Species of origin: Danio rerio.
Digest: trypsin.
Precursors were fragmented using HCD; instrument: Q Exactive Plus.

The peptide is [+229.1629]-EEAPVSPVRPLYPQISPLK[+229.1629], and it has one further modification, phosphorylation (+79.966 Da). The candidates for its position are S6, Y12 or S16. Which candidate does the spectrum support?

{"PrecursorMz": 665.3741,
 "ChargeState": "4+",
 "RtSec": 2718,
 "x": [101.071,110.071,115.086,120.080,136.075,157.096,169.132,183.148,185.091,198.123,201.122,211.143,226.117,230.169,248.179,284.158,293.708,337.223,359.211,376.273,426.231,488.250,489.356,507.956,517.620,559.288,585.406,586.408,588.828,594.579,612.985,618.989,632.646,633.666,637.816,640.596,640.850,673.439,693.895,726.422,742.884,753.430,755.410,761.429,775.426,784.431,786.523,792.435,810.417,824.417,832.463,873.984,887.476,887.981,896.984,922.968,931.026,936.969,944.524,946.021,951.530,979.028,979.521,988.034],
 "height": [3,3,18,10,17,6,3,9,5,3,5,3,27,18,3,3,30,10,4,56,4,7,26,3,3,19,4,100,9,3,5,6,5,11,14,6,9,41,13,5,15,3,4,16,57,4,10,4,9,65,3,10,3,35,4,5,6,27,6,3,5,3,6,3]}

The position is S6, as in [+229.1629]-EEAPVS[+79.9663]PVRPLYPQISPLK[+229.1629]. Checked against b9(2+) at 637.816 and b11(2+) at 742.884: S6 fits, no fit for Y12. What is seen for y4 at 673.439, b12(2+) at 824.417 and b14(2+) at 936.969 fits S6 and does not fit S16.

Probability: 0.99
Labelled peaks: {"376.273": "y1", "489.356": "y2", "586.408": "y3", "293.708": "y3(2+)", "673.439": "y4", "337.223": "y4(2+)", "786.523": "y5", "359.211": "b1", "488.250": "b2", "559.288": "b3", "755.410": "b5", "637.816": "b9(2+)", "742.884": "b11(2+)", "824.417": "b12(2+)", "936.969": "b14(2+)", "588.828": "b9-H3PO4(2+)", "693.895": "b11-H3PO4(2+)", "775.426": "b12-H3PO4(2+)", "887.981": "b14-H3PO4(2+)", "944.524": "b15-H3PO4(2+)", "988.034": "b16-H3PO4(2+)", "157.096": "SP-CO internal", "183.148": "PL-CO internal", "185.091": "SP internal", "198.123": "PQ-CO internal", "201.122": "IS internal", "211.143": "PL internal", "226.117": "PQ internal", "426.231": "PQIS internal", "726.422": "PVRPLY internal", "101.071": "immonium Q", "136.075": "immonium Y", "230.169": "tag ion"}